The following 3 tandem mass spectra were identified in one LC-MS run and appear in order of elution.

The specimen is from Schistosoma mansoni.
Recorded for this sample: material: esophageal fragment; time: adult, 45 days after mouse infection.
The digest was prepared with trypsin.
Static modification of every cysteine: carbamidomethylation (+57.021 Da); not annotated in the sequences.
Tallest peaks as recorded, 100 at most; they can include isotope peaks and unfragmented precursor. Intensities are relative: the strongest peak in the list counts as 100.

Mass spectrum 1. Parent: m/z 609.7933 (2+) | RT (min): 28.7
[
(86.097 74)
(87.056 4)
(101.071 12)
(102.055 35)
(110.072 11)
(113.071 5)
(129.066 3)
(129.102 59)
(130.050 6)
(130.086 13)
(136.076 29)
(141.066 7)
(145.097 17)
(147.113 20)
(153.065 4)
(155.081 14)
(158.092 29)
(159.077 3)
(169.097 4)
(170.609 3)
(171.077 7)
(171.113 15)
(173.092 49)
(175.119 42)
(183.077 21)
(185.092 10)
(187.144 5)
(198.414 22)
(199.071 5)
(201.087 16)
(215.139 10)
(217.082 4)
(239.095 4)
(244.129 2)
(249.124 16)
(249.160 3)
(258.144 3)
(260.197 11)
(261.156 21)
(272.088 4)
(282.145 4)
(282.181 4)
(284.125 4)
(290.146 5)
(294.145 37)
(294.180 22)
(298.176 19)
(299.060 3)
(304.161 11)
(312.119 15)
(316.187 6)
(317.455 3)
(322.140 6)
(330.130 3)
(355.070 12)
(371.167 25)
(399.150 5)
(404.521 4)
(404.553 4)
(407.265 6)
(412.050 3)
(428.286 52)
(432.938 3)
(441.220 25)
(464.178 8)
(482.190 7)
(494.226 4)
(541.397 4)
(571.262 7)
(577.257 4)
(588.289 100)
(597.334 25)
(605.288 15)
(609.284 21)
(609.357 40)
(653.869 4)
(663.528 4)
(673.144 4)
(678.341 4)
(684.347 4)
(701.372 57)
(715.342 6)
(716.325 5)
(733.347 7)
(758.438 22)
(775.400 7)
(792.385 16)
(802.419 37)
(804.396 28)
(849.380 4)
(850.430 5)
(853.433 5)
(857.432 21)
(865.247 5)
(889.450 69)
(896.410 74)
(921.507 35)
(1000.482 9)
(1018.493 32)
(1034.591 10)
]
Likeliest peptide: EAESTIFHER 0.99
Matched intensity: 42%; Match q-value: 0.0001; Taxon: Schistosoma mansoni; Precursor neutral mass: 1217.572 Da; Order not shown by the fragments: E1-A2
Peak assignments:
y1	175.12
y2	304.16
y3	441.22
y4	588.29
y5	701.37
y6	802.42
y7	889.45
y8	1018.49
b2	201.09
b3	330.13
y1-NH3	158.09
y4-NH3	571.26
y5-NH3	684.35
y8-H2O	1000.48
b2-H2O	183.08
b3-H2O	312.12
b4-H2O	399.15
a1	102.06
a2	173.09
internal-TI-CO	187.14
internal-ES-H2O	199.07
internal-TI	215.14
internal-ES	217.08
Imm-L/I	86.10
Imm-H	110.07
Likely interfering peptide: NALYSKDPALK (2+), giving y1 147.11, y2 260.20, y4 428.29, y7 758.44, b7 792.39, y8 921.51, y9 1034.59

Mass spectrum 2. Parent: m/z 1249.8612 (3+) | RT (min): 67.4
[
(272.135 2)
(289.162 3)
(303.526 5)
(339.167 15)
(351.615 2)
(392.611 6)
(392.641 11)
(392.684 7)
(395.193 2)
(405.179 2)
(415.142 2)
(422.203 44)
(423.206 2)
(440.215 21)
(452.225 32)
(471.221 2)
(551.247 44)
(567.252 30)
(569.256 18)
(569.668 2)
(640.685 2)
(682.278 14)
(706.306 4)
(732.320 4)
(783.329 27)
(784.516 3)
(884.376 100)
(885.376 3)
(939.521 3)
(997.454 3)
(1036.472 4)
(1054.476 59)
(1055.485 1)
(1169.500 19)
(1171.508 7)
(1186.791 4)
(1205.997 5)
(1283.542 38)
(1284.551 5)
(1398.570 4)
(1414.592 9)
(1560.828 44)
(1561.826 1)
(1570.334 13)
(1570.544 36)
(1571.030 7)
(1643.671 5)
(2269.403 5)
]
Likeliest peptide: (-17.03)-QINTEYDESFLSHTNIDDNNMNDGITTDDYNR 0.90
Matched intensity: 73%; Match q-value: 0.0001; Taxon: Schistosoma mansoni; Precursor neutral mass: 3746.562 Da; Order not shown by the fragments: Q1-N3, D7-N20, N31-R32
Peak assignments:
y2	289.16
y3	452.23
y4	567.25
y5	682.28
y6	783.33
y7	884.38
y8	997.45
y9	1054.48
y10	1169.50
y11	1283.54
y12	1414.59
b3	339.17
b4	440.22
b5	569.26
b6	732.32
y2-NH3	272.14
y9-H2O	1036.47
b4-H2O	422.20
b5-H2O	551.25
b4-H2O iso1	423.21
y7 iso1	885.38
y9 iso1	1055.49
y11 iso1	1284.55

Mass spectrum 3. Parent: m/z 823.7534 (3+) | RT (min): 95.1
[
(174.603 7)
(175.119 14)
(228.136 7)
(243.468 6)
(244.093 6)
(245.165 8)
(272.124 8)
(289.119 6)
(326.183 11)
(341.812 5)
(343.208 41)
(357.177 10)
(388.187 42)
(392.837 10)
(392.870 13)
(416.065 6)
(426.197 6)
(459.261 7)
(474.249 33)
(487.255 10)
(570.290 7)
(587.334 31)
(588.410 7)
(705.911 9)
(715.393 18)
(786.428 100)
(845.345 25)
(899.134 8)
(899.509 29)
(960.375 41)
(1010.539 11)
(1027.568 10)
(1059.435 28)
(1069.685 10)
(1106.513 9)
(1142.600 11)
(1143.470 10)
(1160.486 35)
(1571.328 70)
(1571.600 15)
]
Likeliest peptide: GVDLDQLLDMNLDQIAQLMPAR 0.90
Matched intensity: 46%; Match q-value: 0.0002; Taxon: Schistosoma mansoni; Precursor neutral mass: 2468.238 Da; Order not shown by the fragments: G1-D3, L4-L12, P20-A21
Peak assignments:
y1	175.12
y3	343.21
y4	474.25
y5	587.33
y6	715.39
y7	786.43
y8	899.51
y9	1027.57
y10	1142.60
b3	272.12
y3-NH3	326.18
y9-NH3	1010.54
internal-NL	228.14
internal-DQ	244.09
internal-LDQ	357.18